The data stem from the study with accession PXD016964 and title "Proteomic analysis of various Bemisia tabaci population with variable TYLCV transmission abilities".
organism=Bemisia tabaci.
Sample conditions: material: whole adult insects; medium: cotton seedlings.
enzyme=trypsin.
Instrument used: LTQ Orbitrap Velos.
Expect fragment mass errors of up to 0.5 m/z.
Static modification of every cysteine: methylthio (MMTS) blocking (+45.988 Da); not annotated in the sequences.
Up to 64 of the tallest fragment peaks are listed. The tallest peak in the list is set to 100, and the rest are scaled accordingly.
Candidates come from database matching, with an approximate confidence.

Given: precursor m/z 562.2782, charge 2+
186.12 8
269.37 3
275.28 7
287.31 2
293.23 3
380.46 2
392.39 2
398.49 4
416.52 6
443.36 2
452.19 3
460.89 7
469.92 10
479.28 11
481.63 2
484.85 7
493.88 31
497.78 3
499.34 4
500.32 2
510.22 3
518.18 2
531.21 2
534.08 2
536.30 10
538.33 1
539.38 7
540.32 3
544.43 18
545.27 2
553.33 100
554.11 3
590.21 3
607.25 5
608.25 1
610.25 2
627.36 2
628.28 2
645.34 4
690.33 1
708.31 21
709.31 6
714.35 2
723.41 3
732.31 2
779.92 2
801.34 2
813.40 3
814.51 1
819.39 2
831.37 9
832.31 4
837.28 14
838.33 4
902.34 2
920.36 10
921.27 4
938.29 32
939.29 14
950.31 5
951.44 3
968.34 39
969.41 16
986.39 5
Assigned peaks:
293.23  y2 +HH
479.28  y4 +SV
607.25  y5 +Q
708.31  y6 +T
837.28  y7 +E
938.29  y8 +T
469.92  y8^2
186.12  b2 +GK
645.34  b6
831.37  b8 +SV
968.34  b9 +H
590.21  y5-NH3
920.36  y8-H2O
499.34  b5-H2O
627.36  b6-H2O
628.28  b6-NH3
813.40  b8-H2O
950.31  b9-H2O
553.33  precursor-H2O^2
608.25  y5 iso1
709.31  y6 iso1
832.31  b8 iso1
838.33  y7 iso1
939.29  y8 iso1
969.41  b9 iso1
Putative peptide: GKTETQSVHH
Estimated probability: 99%
Modified residues: none; Calculated mass: 1122.5418 Da; Mass error: +0.1 ppm; Explained intensity: 67%; Source protein: Uncharacterized protein (BEMITA_LOCUS10392, A0A9P0F6H8); Residues: 114-123; Taxon: Bemisia tabaci; Residues the ladder does not order: G1-K2, S7-V8